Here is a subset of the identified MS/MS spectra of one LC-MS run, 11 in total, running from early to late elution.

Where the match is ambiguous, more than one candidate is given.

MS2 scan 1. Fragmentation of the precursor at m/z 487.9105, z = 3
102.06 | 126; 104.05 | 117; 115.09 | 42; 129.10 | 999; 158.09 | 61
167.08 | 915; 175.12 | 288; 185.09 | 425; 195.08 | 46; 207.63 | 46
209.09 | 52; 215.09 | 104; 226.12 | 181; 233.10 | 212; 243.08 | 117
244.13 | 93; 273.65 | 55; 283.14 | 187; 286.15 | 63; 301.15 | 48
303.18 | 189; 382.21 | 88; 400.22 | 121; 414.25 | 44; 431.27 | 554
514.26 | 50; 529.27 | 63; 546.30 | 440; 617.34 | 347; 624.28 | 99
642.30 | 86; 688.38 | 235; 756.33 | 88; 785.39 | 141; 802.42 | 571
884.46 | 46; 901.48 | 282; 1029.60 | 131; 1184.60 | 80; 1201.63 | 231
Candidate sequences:
- EMGDKVNAADKQR | 0.99
Error: +3.8 ppm | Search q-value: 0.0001
Fragment ions: {"175.12": "y1", "303.18": "y2", "431.27": "y3", "546.30": "y4", "273.65": "y4++", "617.34": "y5", "688.38": "y6", "802.42": "y7", "901.48": "y8", "382.21": "y10+++", "1201.63": "y11", "158.09": "y1-NH3", "286.15": "y2-NH3", "414.25": "y3-NH3", "207.63": "y3-NH3++", "529.27": "y4-NH3", "785.39": "y7-NH3", "884.46": "y8-NH3", "1184.60": "y11-NH3", "243.08": "b2-H2O", "642.30": "b6-H2O", "756.33": "b7-H2O", "102.06": "a1", "233.10": "a2", "244.13": "DK internal", "301.15": "GDK internal", "400.22": "GDKV internal", "104.05": "Imm-M"}

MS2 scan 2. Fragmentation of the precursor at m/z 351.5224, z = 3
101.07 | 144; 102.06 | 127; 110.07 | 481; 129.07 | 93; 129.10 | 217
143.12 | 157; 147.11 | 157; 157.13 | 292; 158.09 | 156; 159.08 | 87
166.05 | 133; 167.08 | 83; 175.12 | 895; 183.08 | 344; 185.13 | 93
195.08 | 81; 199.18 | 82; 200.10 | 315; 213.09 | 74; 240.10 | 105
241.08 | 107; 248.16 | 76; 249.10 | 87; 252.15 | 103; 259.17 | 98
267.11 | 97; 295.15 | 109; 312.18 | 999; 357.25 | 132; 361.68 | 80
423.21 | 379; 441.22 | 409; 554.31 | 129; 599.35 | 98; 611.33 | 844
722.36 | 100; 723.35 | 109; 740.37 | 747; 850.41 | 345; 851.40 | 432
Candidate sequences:
- IAQEGLEHR | 0.99
Error: +4.1 ppm | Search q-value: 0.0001
Fragment ions: {"175.12": "y1", "312.18": "y2", "441.22": "y3", "554.31": "y4", "611.33": "y5", "740.37": "y6", "185.13": "b2", "158.09": "y1-NH3", "295.15": "y2-NH3", "423.21": "y3-H2O", "722.36": "y6-H2O", "723.35": "y6-NH3", "361.68": "y6-H2O++", "851.40": "y7-NH3", "157.13": "a2", "200.10": "AQ internal", "249.10": "EH-H2O internal", "267.11": "EH internal", "101.07": "Imm-Q", "102.06": "Imm-E", "110.07": "Imm-H"}

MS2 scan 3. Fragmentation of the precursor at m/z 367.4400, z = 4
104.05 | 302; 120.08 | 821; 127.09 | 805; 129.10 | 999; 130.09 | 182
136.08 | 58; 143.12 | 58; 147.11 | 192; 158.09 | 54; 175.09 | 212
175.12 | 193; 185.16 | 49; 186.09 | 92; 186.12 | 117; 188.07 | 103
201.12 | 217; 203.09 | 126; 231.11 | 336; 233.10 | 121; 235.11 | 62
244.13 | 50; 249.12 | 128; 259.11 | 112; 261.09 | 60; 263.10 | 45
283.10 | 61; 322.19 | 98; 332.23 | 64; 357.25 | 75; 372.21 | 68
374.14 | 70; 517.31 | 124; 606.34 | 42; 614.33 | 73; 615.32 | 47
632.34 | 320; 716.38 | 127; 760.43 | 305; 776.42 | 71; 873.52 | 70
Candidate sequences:
- AMEFDIKDGQGKK | 0.99
Error: +5.0 ppm | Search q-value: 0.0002
Fragment ions: {"147.11": "y1", "332.23": "y3", "517.31": "y5", "632.34": "y6", "760.43": "y7", "873.52": "y8", "203.09": "b2", "129.10": "y1-H2O", "130.09": "y1-NH3", "614.33": "y6-H2O", "615.32": "y6-NH3", "372.21": "y7-NH3++", "175.09": "a2", "186.12": "GK internal", "233.10": "ME-CO internal", "235.11": "FD-CO internal", "244.13": "KD internal", "261.09": "ME internal", "263.10": "FD internal", "104.05": "Imm-M", "120.08": "Imm-F"}

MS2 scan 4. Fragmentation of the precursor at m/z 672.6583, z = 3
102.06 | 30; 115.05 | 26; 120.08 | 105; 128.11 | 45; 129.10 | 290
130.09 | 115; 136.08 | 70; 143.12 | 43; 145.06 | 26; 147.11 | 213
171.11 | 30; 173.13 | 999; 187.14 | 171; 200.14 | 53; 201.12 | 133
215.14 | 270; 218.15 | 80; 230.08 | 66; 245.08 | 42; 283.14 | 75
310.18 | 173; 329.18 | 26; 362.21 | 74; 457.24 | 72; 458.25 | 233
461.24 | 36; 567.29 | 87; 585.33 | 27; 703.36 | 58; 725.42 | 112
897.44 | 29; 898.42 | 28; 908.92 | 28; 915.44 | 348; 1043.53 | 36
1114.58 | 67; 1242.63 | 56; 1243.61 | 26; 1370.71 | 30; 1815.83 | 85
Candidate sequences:
- SLGGDESGAGAAKPDLENEAK | 0.99
Error: +4.3 ppm | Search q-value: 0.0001
Fragment ions: {"147.11": "y1", "218.15": "y2", "461.24": "y4", "703.36": "y6", "915.44": "y8", "1043.53": "y9", "1114.58": "y10", "1242.63": "y12", "1370.71": "y14", "1815.83": "y19", "201.12": "b2", "129.10": "y1-H2O", "130.09": "y1-NH3", "200.14": "y2-H2O", "329.18": "y3-H2O", "897.44": "y8-H2O", "898.42": "y8-NH3", "173.13": "a2", "115.05": "GG internal", "143.12": "LG-CO internal", "145.06": "SG internal", "171.11": "LG internal", "230.08": "GGD internal", "245.08": "DE internal", "102.06": "Imm-E"}

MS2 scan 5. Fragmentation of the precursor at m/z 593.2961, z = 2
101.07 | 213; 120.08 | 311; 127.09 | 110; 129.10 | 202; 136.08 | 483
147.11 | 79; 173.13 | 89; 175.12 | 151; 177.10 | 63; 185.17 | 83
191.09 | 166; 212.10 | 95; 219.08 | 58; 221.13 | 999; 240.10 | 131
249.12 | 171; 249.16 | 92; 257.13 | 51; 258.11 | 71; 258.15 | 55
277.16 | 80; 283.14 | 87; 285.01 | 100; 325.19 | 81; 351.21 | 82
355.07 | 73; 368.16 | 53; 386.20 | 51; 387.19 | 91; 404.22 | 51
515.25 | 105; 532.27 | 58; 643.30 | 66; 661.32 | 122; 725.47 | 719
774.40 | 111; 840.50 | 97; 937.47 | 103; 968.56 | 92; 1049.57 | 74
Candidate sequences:
- TFYLEQQEK | 0.99
Error: +5.3 ppm | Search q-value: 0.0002
Fragment ions: {"147.11": "y1", "404.22": "y3", "532.27": "y4", "661.32": "y5", "774.40": "y6", "937.47": "y7", "249.12": "b2", "129.10": "y1-H2O", "258.15": "y2-H2O", "386.20": "y3-H2O", "387.19": "y3-NH3", "515.25": "y4-NH3", "643.30": "y5-H2O", "221.13": "a2", "240.10": "EQ-H2O internal", "249.16": "YL-CO internal", "257.13": "QQ internal", "258.11": "EQ internal", "277.16": "YL internal", "101.07": "Imm-Q", "120.08": "Imm-F", "136.08": "Imm-Y"}

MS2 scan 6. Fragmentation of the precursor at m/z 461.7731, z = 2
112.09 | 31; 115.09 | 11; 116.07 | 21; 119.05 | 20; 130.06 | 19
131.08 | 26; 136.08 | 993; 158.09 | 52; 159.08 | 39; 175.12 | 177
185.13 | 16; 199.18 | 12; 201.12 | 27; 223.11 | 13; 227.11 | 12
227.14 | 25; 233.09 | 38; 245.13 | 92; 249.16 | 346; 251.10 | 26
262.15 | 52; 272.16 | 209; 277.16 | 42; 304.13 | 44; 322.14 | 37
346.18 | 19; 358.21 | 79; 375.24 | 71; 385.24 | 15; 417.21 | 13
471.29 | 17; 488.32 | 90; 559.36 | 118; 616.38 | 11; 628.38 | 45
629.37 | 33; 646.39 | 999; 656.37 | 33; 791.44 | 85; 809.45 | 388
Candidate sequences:
- IYSALLSR | 0.99
Error: +3.6 ppm | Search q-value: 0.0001
Fragment ions: {"175.12": "y1", "262.15": "y2", "375.24": "y3", "488.32": "y4", "559.36": "y5", "646.39": "y6", "809.45": "y7", "277.16": "b2", "158.09": "y1-NH3", "245.13": "y2-NH3", "358.21": "y3-NH3", "471.29": "y4-NH3", "628.38": "y6-H2O", "629.37": "y6-NH3", "346.18": "b3-H2O", "417.21": "b4-H2O", "249.16": "a2", "131.08": "SA-CO internal", "159.08": "SA internal", "185.13": "AL internal", "201.12": "LS internal", "223.11": "YS-CO internal", "233.09": "YS-H2O internal", "251.10": "YS internal", "272.16": "SAL internal", "304.13": "YSA-H2O internal", "322.14": "YSA internal", "385.24": "SALL internal", "112.09": "Imm-R-NH3", "136.08": "Imm-Y"}

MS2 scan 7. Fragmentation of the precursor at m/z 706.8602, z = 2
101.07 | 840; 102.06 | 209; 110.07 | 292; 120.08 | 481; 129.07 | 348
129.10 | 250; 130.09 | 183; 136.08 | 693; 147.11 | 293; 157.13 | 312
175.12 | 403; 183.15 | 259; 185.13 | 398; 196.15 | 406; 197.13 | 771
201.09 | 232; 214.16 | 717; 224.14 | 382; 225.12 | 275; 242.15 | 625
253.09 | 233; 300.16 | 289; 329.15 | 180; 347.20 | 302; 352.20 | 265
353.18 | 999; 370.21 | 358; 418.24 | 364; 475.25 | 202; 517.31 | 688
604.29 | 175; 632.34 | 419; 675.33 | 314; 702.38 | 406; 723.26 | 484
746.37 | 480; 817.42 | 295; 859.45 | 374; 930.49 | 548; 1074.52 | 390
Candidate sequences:
- IADFVAEANYTAK | 0.90
Error: +5.3 ppm | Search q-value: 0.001
Fragment ions: {"147.11": "y1", "185.13": "b2", "300.16": "b3", "746.37": "b7", "129.10": "y1-H2O", "130.09": "y1-NH3", "157.13": "a2", "102.06": "Imm-E", "120.08": "Imm-F", "136.08": "Imm-Y"}
Likely also present: QLQIALAAEQAEK/2 at m/z 706.89, with b2 242.15, y3 347.20, b3 370.21, y4 475.25, y5 604.29, y6 675.33, y8 859.45, y9 930.49

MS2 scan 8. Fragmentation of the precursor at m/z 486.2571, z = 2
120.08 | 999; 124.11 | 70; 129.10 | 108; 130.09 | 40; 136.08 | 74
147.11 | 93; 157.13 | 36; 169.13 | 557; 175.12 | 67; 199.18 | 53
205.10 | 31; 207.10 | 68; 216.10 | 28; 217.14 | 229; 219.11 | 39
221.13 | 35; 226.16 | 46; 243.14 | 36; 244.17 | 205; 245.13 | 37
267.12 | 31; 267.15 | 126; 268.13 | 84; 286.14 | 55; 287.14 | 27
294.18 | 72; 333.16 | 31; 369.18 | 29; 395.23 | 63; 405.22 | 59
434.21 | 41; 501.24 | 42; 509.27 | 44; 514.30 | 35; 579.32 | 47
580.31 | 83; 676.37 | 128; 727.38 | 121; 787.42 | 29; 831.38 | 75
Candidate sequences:
- LMFANTFK | 0.99
Error: +5.2 ppm | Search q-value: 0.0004
Fragment ions: {"147.11": "y1", "294.18": "y2", "395.23": "y3", "509.27": "y4", "580.31": "y5", "727.38": "y6", "245.13": "b2", "129.10": "y1-H2O", "130.09": "y1-NH3", "217.14": "a2", "216.10": "NT internal", "219.11": "FA internal", "287.14": "ANT internal", "333.16": "FAN internal", "120.08": "Imm-F"}

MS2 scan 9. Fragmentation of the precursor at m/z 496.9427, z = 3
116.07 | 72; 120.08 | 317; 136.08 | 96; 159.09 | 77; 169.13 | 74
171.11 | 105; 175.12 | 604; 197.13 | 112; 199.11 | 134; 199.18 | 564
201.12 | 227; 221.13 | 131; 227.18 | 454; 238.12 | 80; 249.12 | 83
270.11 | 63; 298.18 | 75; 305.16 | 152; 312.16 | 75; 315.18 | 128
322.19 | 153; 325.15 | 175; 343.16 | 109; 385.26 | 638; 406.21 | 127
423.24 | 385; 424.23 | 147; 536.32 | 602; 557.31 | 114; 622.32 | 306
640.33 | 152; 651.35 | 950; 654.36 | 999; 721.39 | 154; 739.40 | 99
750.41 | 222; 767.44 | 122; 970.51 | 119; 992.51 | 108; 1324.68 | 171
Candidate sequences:
- VPTPTGSVVDLTFR | 0.99
Error: +5.3 ppm | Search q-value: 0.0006
Fragment ions: {"175.12": "y1", "322.19": "y2", "423.24": "y3", "536.32": "y4", "651.35": "y5", "750.41": "y6", "197.13": "b2", "298.18": "b3", "640.33": "b7", "739.40": "b8", "305.16": "y2-NH3", "406.21": "y3-NH3", "622.32": "b7-H2O", "721.39": "b8-H2O", "169.13": "a2", "171.11": "PT-CO internal", "199.11": "PT internal", "221.13": "TF-CO internal", "249.12": "TF internal", "343.16": "PTGS internal", "120.08": "Imm-F"}
Likely also present: ILLPGDPLR/2 at m/z 497.31, with b2 227.18, y3 385.26, y5 557.31, y6 654.36, y7 767.44

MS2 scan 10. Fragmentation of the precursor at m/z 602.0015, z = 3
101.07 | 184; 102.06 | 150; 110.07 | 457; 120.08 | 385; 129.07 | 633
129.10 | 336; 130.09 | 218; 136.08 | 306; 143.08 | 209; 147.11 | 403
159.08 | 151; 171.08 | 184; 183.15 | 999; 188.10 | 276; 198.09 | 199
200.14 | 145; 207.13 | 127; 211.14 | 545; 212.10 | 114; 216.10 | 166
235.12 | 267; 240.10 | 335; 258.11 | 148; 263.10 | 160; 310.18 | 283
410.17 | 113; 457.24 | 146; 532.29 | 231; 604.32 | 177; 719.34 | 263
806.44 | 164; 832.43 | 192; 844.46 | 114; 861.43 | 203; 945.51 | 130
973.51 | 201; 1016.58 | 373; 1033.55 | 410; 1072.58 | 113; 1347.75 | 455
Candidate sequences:
- NTIQPPHPIFGDINIK | 0.90
Error: +8.2 ppm | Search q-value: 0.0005
Fragment ions: {"147.11": "y1", "806.44": "y7", "1016.58": "y9", "1347.75": "y12", "216.10": "b2", "457.24": "b4", "129.10": "y1-H2O", "130.09": "y1-NH3", "198.09": "b2-H2O", "188.10": "a2", "101.07": "Imm-Q", "110.07": "Imm-H", "120.08": "Imm-F"}

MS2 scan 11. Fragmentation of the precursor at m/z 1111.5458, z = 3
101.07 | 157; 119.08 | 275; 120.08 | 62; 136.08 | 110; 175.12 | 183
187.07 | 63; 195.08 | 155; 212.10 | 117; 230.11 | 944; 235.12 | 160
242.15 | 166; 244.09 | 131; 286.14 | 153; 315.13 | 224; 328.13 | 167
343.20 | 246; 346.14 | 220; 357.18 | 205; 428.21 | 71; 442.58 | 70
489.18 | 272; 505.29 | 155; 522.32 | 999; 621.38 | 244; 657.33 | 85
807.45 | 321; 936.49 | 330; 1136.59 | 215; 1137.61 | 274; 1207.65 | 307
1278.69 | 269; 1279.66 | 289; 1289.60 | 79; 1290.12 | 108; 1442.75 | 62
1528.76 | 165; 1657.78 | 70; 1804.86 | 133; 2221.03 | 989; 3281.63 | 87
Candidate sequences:
- TQLQDAVPM(ox)TLGQEFESYAASLEGEVPHIR | 0.90
Error: +3.7 ppm | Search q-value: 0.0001
Fragment ions: {"175.12": "y1", "522.32": "y4", "621.38": "y5", "807.45": "y7", "936.49": "y8", "1136.59": "y10", "1207.65": "y11", "1278.69": "y12", "1528.76": "y14", "230.11": "b2", "343.20": "b3", "657.33": "b6", "1804.86": "b16", "505.29": "y4-NH3", "212.10": "b2-H2O", "1657.78": "b15-H2O", "187.07": "DA internal", "235.12": "PH internal", "242.15": "QL internal", "244.09": "QD internal", "286.14": "DAV internal", "315.13": "QDA internal", "328.13": "PM(ox)T-H2O internal", "346.14": "PM(ox)T internal", "357.18": "LQD internal", "428.21": "LQDA internal", "101.07": "Imm-Q", "120.08": "Imm-F", "136.08": "Imm-Y"}

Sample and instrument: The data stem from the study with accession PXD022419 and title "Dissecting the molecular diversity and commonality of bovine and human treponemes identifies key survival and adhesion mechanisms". Conditions of this sample: organism: Treponema sp. T19; material: cell pellet. Cleavage enzyme: trypsin. For these measurements the instrument was Q Exactive.